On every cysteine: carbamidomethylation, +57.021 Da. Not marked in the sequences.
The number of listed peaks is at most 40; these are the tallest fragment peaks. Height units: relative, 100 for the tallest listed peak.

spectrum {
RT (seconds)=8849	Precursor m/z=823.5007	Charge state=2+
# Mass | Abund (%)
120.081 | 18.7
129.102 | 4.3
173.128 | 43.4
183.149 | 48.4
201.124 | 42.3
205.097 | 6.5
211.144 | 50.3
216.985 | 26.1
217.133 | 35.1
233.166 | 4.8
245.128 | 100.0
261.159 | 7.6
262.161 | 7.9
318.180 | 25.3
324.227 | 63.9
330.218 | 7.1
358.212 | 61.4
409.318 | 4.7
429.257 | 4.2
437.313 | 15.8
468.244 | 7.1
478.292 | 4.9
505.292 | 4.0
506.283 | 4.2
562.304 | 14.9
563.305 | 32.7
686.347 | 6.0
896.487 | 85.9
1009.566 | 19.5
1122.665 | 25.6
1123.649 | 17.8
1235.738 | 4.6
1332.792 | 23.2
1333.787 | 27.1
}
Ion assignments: 120.081 (immonium F), 129.102 (y1-H2O), 173.128 (a2), 201.124 (b2), 324.227 (IIP internal), 358.212 (PLF internal), 437.313 (IIPI internal), 468.244 (y4), 505.292 (y9++), 686.347 (y6), 896.487 (y8), 1009.566 (y9), 1122.665 (y10), 1235.738 (y11), 1332.792 (y12), 1333.787 (y12 isotope)
Ranked matches:
  SIIPILIPLFASSFK [confident]
PTMs: none; Elemental formula: C82H132N16O19; Calculated mass: 1644.9855 Da; Error: +0.8 ppm; Bonds covered: 8 of 14; Source protein: Energy-coupling factor transporter transmembrane protein EcfT (ecfT, A0AAX1K1B1); Protein positions: 199-213

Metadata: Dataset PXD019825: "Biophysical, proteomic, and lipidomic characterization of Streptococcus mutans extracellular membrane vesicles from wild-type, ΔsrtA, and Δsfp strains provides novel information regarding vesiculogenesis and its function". Species sampled: Streptococcus mutans serotype C. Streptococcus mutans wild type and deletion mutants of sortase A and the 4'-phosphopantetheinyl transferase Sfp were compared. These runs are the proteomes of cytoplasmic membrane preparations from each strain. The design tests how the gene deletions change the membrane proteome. The enzyme used for digestion was trypsin. Instrument used: Q Exactive HF.